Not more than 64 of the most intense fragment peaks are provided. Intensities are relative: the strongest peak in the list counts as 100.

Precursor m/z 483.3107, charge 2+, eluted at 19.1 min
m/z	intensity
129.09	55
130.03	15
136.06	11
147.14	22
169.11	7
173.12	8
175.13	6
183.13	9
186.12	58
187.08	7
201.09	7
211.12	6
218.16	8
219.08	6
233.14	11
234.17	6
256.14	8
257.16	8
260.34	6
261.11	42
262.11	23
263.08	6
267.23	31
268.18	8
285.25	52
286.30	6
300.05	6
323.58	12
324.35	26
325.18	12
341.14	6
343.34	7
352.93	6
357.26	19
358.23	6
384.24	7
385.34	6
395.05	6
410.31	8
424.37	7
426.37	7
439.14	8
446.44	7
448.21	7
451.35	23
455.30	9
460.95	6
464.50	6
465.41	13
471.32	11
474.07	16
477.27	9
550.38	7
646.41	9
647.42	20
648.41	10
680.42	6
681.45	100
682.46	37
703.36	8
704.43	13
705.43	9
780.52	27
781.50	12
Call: GKVPLNPLK, probability 99%
Molecular formula: C45H80N12O11 | Theoretical neutral mass: 964.6070 Da | Precursor error: -0.1 ppm | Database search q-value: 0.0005 | From protein: Peptidoglycan-binding domain 1 protein (Ccel_2188, B8I4M6) | Position in protein: 95-103 | Taxon: Ruminiclostridium cellulolyticum | Residues whose order the peaks leave open: G1-K2, P4-L5
What each peak is:
y1-H2O: 129.09
y1: 147.14
b2-NH3: 169.11
b2: 186.12
a3: 257.16
y2: 260.34
b3-H2O: 267.23
b3: 285.25
y3: 357.26
y3 M+1: 358.23
b8^2+: 410.31
y4: 471.32
b5-H2O: 477.27
y6: 681.45
y6 M+1: 682.46
y7: 780.52
y7 M+1: 781.50

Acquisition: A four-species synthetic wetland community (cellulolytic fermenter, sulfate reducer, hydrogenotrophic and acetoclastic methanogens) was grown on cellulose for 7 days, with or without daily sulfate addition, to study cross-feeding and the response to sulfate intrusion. Experimental condition: organism: Ruminiclostridium cellulolyticum + Desulfovibrio vulgaris + Methanospirillum hungatei + Methanosaeta concilii; strain: H10 + Hildenborough + JF-1 + GP6; material: cells (quad-culture cell pellet); medium: modified VM medium with 10 g/L cellulose. Proteolytic enzyme: trypsin. Spectra were acquired by HCD fragmentation; the instrument was LTQ Orbitrap Elite. Fragment m/z values are accurate only to about 0.5.